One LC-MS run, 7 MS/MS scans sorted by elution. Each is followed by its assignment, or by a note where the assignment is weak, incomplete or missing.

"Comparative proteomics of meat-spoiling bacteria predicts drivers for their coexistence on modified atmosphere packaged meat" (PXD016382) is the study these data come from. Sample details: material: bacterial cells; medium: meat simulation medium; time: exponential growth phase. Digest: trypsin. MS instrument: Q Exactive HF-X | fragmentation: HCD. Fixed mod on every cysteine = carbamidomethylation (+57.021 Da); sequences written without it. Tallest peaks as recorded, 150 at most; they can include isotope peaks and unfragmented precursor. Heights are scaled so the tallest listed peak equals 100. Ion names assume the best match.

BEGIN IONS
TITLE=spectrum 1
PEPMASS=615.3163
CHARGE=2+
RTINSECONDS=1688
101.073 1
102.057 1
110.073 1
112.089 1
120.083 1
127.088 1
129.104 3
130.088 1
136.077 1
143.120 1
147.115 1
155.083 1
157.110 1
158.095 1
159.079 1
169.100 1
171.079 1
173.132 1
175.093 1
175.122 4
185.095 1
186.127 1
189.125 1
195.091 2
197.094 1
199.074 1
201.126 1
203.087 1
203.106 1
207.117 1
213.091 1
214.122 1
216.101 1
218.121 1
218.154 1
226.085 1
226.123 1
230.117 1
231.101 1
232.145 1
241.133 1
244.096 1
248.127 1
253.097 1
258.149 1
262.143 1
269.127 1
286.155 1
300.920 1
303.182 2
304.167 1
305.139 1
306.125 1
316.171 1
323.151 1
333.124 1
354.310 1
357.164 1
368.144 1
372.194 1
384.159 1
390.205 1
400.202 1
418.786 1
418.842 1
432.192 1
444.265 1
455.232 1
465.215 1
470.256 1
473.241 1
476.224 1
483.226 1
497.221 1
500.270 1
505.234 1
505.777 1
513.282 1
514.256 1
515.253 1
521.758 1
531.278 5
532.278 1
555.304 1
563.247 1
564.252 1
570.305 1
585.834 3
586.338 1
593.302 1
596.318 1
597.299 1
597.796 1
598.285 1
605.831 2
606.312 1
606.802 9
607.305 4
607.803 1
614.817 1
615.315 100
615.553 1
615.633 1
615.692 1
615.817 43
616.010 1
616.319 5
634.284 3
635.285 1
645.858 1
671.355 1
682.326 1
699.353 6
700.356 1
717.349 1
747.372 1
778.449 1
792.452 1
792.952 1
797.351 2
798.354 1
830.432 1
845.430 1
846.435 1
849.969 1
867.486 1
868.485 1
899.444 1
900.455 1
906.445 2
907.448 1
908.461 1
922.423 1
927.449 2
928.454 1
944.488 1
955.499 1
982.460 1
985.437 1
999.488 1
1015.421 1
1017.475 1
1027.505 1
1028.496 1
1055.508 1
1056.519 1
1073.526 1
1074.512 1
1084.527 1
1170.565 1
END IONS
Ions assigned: 615.315: precursor²⁺, 606.802: precursor-NH3²⁺, 699.353: b(6), 531.278: y(4), 175.122: y(1), 607.305: precursor-NH3²⁺ isotope, 303.182: y(2), 927.449: b(8), 700.356: b(6) isotope, 606.312: precursor-H2O²⁺, 286.155: b(2), 1055.508: b(9), 1073.526: y(9), 514.256: y(4)-NH3, 157.110: y(1)-H2O, 671.355: a(6), 102.057: immonium E, 101.073: immonium Q, 532.278: y(4) isotope, 682.326: b(6)-NH3, 112.089: immonium R-NH3, 717.349: y(6), 158.095: y(1)-NH3, 1056.519: b(9) isotope, 269.127: b(2)-NH3, 830.432: y(7), 400.202: b(3), 513.282: b(4), 607.803: precursor-NH3²⁺ 2nd isotope, 357.164: int. PMQ, 570.305: b(5), 928.454: b(8) isotope
Best candidate: RENLGEPMQR
Chance of being right: 0.99
Molecular formula: C49H84N18O17S | Matched intensity: 54%

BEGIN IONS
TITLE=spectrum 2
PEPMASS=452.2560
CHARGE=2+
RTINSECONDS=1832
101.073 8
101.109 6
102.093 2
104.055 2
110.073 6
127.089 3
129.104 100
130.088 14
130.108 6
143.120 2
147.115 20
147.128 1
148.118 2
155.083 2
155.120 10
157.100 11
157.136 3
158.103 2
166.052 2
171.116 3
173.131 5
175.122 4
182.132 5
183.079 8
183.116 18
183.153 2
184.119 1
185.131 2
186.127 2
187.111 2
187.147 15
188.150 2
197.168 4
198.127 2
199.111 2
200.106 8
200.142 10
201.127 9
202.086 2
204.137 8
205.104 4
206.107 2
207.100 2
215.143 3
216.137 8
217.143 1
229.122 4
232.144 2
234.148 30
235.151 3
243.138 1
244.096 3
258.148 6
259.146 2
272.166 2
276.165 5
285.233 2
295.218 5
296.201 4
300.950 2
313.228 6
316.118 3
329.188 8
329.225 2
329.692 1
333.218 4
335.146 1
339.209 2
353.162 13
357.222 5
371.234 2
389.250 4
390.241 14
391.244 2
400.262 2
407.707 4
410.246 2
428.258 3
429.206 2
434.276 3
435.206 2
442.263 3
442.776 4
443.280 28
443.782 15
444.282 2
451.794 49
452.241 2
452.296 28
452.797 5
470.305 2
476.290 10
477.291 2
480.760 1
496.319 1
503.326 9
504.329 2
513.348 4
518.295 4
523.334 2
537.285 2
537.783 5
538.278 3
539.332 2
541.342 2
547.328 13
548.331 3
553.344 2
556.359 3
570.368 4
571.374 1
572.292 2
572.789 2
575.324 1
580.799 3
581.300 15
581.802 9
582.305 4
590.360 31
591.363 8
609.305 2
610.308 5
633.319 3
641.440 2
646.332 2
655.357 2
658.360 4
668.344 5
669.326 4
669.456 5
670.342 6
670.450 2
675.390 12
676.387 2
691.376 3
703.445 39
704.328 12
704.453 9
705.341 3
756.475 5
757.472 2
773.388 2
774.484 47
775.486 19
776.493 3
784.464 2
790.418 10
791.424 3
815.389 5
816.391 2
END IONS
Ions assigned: 547.328: y(5), 675.390: y(6), 476.290: y(4), 790.418: y(7), 201.127: a(2), 329.188: a(3), 101.073: immonium Q, 175.122: y(1), 658.360: y(6)-NH3, 229.122: b(2), 791.424: y(7) isotope, 548.331: y(5) isotope, 259.146: y(2)-NH3, 477.291: y(4) isotope, 773.388: y(7)-NH3
Best candidate: LDQASLTR
Chance of being right: 0.90
Molecular formula: C37H66N12O14 | Matched intensity: 9%
Probably co-isolated: KAISLGVSK/2 at m/z 451.79, with 147.115: y(1), 200.142: b(2), 234.148: y(2), 313.228: b(3), 333.218: y(3), 390.241: y(4), 400.262: b(4), 503.326: y(5), 513.348: b(5), 570.368: b(6), 590.360: y(6), 703.445: y(7), 756.475: b(8), 774.484: y(8)

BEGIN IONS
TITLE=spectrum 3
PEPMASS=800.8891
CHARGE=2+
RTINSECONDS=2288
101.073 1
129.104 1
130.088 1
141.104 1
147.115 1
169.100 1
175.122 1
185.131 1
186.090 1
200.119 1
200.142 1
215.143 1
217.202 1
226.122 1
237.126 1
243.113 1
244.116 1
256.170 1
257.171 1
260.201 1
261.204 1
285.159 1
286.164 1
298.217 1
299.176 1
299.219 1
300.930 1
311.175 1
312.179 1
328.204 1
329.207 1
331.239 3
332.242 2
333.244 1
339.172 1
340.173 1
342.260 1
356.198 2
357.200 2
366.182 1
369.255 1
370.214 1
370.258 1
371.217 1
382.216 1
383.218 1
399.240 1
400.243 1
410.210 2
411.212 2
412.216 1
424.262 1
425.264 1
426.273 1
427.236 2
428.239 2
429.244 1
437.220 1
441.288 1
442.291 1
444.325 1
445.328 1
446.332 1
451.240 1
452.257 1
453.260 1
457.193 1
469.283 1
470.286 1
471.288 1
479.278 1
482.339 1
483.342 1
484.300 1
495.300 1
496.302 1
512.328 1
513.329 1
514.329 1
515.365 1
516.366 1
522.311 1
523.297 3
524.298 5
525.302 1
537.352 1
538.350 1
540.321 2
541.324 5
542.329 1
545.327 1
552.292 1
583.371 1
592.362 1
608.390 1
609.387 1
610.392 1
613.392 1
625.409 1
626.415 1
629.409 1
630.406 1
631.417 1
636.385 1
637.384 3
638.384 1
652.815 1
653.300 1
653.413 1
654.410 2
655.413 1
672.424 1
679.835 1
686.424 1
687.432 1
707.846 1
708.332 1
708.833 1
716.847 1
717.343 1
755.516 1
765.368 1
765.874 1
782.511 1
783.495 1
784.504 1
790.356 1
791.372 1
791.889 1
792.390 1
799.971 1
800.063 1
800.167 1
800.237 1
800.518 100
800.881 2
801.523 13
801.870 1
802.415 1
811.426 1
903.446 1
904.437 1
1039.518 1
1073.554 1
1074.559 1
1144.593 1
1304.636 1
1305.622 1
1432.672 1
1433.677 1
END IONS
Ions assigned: 765.368: y(13)²⁺, 1073.554: y(9), 903.446: y(7), 790.356: y(6), 1304.636: y(11), 765.874: y(13)²⁺ isotope, 708.332: y(12)-NH3²⁺, 101.073: immonium Q, 1144.593: y(10), 175.122: y(1), 1074.559: y(9) isotope, 653.300: y(5), 457.193: b(4), 791.889: precursor-H2O²⁺, 451.240: y(3), 141.104: a(2), 716.847: y(12)²⁺, 708.833: y(12)-NH3²⁺ isotope, 652.815: y(11)²⁺, 169.100: b(2), 792.390: precursor-H2O²⁺ isotope, 707.846: y(12)-H2O²⁺, 717.343: y(12)²⁺ isotope, 811.426: b(8)
Best candidate: APQCAGIIHSDFER
Chance of being right: 0.90
Molecular formula: C68H105N21O22S | Matched intensity: 3%

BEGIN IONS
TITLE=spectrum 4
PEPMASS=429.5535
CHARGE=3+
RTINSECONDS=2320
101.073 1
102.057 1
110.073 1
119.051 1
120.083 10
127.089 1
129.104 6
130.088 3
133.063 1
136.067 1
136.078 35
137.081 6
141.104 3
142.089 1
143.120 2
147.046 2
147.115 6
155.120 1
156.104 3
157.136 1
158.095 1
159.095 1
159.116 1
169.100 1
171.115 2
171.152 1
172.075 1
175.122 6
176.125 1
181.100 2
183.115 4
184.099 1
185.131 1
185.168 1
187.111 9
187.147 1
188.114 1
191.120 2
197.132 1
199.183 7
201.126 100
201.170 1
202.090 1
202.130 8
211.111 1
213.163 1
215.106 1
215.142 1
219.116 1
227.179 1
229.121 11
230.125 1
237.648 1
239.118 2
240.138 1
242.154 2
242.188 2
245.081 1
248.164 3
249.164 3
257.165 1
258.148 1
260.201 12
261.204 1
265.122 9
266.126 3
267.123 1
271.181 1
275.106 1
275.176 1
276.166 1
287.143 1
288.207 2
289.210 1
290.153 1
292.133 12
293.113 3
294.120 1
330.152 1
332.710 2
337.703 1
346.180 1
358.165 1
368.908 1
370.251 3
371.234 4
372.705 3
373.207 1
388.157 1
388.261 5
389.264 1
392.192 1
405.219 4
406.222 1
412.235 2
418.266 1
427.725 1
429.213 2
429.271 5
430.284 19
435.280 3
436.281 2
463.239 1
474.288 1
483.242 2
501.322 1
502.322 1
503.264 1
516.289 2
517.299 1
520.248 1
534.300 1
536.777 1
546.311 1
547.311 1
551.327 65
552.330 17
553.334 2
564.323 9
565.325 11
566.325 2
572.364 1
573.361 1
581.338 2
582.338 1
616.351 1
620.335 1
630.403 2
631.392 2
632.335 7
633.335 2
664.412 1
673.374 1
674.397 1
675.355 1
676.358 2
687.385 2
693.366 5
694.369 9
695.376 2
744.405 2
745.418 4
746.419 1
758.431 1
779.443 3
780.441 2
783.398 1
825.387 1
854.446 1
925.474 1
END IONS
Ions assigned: 136.078: immonium Y, 120.083: immonium F, 187.111: a(2), 137.081: immonium Y isotope, 147.115: y(1), 248.164: y(2), 130.088: y(1)-NH3, 536.777: y(9)²⁺, 215.106: b(2), 463.239: y(8)²⁺, 783.398: y(6), 620.335: y(5), 520.248: b(9)²⁺, 392.192: y(6)²⁺, 925.474: y(8), 188.114: a(2) isotope
Best candidate: DVFAAYKEDTK
Chance of being right: 0.80
Also possible: something unlisted, 0.20

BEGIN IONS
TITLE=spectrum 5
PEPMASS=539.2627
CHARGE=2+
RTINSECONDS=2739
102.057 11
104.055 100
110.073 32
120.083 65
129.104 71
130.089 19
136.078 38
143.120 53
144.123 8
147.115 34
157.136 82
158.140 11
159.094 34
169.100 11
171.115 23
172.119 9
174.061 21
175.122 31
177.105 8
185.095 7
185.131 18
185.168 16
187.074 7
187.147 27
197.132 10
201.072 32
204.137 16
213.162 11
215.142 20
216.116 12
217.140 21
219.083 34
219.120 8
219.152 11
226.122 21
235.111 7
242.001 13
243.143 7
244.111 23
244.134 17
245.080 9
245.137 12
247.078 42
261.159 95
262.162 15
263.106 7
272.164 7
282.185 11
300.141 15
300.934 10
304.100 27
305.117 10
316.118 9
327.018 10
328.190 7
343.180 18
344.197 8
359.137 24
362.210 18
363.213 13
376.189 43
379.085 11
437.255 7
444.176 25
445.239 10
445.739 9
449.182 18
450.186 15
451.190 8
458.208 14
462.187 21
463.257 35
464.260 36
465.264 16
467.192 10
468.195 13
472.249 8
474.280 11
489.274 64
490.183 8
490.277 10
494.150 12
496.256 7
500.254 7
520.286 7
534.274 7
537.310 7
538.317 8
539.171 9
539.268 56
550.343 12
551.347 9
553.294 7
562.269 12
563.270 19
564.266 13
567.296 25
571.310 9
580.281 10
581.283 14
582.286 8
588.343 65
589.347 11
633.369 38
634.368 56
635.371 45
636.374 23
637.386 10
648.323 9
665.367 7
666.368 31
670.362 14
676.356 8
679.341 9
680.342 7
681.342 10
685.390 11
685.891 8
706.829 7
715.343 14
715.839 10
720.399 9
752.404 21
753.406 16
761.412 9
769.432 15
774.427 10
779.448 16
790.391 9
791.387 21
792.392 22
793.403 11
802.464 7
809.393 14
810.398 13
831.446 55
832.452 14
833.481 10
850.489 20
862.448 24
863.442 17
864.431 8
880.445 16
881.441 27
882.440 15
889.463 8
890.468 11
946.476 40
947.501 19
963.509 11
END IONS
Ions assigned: 104.055: immonium M, 261.159: y(2), 129.104: y(1)-H2O, 588.343: y(5), 489.274: y(4), 831.446: y(7), 376.189: y(3), 247.078: b(2), 946.476: y(8), 159.094: immonium W, 219.083: a(2), 147.115: y(1), 304.100: b(3), 462.187: a(4), 130.089: y(1)-NH3, 343.180: int. GWV, 244.134: y(2)-NH3, 262.162: y(2) isotope, 832.452: y(7) isotope, 458.208: int. DGWV, 589.347: y(5) isotope, 490.277: y(4) isotope, 774.427: y(6), 490.183: b(4), 472.249: y(4)-NH3, 328.190: int. VLD
Best candidate: MDGWVLDNK
Chance of being right: 0.99
Molecular formula: C47H72N12O15S | Matched intensity: 30%
Probably co-isolated: MPALVAAYSR/2 at m/z 539.80, with 175.122: y(1), 300.141: b(3), 496.256: y(4), 567.296: y(5), 666.368: y(6), 779.448: y(7), 850.489: y(8)

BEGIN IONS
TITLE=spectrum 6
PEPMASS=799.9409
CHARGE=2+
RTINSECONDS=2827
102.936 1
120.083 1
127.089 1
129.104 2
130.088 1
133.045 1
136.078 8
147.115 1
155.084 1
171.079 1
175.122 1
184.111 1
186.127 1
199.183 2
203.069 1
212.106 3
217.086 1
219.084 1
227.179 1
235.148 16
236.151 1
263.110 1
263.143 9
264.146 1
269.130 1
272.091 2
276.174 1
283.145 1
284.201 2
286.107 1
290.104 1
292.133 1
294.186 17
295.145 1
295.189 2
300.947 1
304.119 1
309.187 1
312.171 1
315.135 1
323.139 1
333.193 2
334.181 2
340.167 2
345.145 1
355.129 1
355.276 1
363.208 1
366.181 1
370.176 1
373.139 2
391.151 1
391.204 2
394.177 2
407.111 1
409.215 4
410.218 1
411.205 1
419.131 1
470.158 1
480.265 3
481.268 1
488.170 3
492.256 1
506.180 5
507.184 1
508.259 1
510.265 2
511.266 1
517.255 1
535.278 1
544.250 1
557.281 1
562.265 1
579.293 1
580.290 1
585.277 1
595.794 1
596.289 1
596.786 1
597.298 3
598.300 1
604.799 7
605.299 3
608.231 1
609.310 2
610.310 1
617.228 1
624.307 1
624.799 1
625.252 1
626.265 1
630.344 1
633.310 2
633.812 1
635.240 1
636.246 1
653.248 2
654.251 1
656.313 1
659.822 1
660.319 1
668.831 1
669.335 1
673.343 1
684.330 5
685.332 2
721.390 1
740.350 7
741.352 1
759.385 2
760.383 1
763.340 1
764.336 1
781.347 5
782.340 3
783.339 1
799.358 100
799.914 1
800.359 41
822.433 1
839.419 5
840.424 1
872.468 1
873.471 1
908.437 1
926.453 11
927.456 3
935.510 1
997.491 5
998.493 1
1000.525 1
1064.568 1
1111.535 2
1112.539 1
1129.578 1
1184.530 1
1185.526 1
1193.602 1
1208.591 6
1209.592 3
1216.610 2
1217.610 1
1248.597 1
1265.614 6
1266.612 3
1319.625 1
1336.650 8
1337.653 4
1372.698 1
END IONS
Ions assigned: 1216.610: y(10), 284.201: b(3), 759.385: y(6), 199.183: a(2), 872.468: y(7), 175.122: y(1), 227.179: b(2), 517.255: y(4), 1000.525: y(8), 1217.610: y(10) isotope, 1372.698: y(12), 1129.578: y(9), 630.344: y(5), 492.256: y(8)-NH3²⁺, 760.383: y(6) isotope, 873.471: y(7) isotope
Best candidate: LLGVSEQIEINNNR
Chance of being right: 0.90
Molecular formula: C67H115N21O24 | Matched intensity: 4%
Probably co-isolated: YVAGPNASVMEFGTR/2 at m/z 799.90, with 263.143: b(2), 333.193: y(3), 334.181: b(3), 391.204: b(4), 480.265: y(4), 609.310: y(5), 673.343: b(7), 740.350: y(6), 839.419: y(7), 926.453: y(8), 997.491: y(9), 1111.535: y(10), 1208.591: y(11), 1265.614: y(12), 1336.650: y(13)

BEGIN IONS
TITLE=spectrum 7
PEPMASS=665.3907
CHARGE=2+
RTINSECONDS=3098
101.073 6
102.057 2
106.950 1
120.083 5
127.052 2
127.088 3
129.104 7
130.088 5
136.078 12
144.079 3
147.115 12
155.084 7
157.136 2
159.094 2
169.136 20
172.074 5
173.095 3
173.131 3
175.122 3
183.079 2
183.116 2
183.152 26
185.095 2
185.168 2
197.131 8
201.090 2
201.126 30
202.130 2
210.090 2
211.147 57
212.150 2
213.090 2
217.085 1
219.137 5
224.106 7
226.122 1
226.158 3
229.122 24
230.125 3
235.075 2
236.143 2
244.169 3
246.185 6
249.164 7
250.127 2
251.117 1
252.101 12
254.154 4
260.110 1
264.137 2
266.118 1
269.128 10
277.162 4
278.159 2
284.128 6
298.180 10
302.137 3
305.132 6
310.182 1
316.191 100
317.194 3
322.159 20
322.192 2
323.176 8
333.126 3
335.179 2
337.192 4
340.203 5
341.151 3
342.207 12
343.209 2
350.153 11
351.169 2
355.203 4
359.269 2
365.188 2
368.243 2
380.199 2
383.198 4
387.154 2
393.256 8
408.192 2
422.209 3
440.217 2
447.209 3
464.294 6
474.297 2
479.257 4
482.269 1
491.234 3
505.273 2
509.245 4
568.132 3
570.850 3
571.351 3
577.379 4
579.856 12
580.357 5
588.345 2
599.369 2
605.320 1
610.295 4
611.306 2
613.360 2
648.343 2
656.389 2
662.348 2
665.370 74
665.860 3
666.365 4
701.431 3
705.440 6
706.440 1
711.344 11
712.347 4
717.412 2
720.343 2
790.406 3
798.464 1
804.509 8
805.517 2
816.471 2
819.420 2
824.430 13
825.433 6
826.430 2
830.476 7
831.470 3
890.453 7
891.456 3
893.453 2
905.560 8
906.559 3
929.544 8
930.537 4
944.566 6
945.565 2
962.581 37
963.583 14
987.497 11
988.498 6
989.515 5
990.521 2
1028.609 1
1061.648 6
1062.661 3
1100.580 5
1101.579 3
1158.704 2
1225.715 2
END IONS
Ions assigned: 962.581: y(9), 963.583: y(9) isotope, 579.856: y(11)²⁺, 252.101: b(3)-NH3, 147.115: y(1), 269.128: b(3), 804.509: y(7), 393.256: y(3), 905.560: y(8), 129.104: y(1)-H2O, 705.440: y(6), 1061.648: y(10), 246.185: y(2), 101.073: immonium Q, 464.294: y(4), 944.566: y(9)-H2O, 172.074: b(2), 120.083: immonium F, 580.357: y(11)²⁺ isotope, 130.088: y(1)-NH3, 254.154: int. GPV, 509.245: b(6)-NH3, 355.203: int. PVGT, 577.379: y(5), 570.850: y(11)-H2O²⁺, 144.079: a(2), 906.559: y(8) isotope, 571.351: y(11)-H2O²⁺ isotope, 351.169: b(4)-NH3, 945.565: y(9)-H2O isotope, 1158.704: y(11), 805.517: y(7) isotope, 656.389: precursor-H2O²⁺, 408.192: b(5)-NH3, 706.440: y(6) isotope, 251.117: b(3)-H2O
Best candidate: NGPVGTVQLAFVK
Chance of being right: 0.99
Molecular formula: C61H100N16O17 | Matched intensity: 24%
Probably co-isolated: EATVVELNDLVK/2 at m/z 665.38, with 201.090: b(2), 302.137: b(3), 359.269: y(3), 474.297: y(4), 588.345: y(5), 701.431: y(6), 830.476: y(7), 929.544: y(8), 1028.609: y(9)